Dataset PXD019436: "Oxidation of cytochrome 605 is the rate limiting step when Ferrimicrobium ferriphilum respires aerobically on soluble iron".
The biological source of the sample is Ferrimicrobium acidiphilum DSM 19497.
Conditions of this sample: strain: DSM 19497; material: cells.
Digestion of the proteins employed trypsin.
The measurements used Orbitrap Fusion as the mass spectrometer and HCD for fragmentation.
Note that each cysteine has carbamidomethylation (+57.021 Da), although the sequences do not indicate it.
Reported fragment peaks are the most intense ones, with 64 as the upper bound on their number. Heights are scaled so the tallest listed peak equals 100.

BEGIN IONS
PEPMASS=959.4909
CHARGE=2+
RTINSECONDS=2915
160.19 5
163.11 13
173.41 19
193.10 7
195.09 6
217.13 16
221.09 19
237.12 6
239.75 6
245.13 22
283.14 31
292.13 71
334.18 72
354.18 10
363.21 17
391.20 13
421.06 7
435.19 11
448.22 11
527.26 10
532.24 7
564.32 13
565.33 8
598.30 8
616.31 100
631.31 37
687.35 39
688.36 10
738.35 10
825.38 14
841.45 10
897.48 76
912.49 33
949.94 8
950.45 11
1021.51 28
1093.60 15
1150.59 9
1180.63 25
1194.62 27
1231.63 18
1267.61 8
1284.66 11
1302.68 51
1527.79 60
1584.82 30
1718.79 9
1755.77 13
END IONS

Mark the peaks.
[(237.12, "y(2) +FA"), (334.18, "y(3) +P"), (448.22, "y(4) +N"), (616.31, "y(6) +PA"), (687.35, "y(7) +A"), (897.48, "y(9) +PL"), (1093.60, "y(11) +PV"), (1180.63, "y(12) +S"), (1527.79, "y(15) +PSY"), (221.09, "b(2) +GY"), (292.13, "b(3) +A"), (391.20, "b(4) +V"), (738.35, "b(7) +PSY"), (825.38, "b(8) +S"), (1021.51, "b(10) +PV"), (1231.63, "b(12) +PL"), (1302.68, "b(13) +A"), (1584.82, "b(16) +PAN"), (1284.66, "b(13)-18"), (193.10, "a(2)"), (363.21, "a(4)"), (217.13, "internal PF-28"), (245.13, "internal PF"), (283.14, "internal PAN"), (354.18, "internal APAN"), (435.19, "internal PSYS"), (527.26, "internal PANPF"), (532.24, "internal PSYSP"), (564.32, "internal PLAPAN"), (631.31, "internal PSYSPV")]

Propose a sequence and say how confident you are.
GYAVPSYSPVPLAPANPFA
Match confidence: 0.99

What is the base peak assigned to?
Assignment for m/z 616.31: y(6), i.e. the last 6 residues (PANPFA), charge 1+.

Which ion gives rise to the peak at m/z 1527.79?
At m/z 1527.79: y(15), corresponding to the last 15 residues (PSYSPVPLAPANPFA), charge 1+.

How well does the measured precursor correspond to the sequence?
Theoretical m/z = 959.4909, thus error = 0.0 ppm.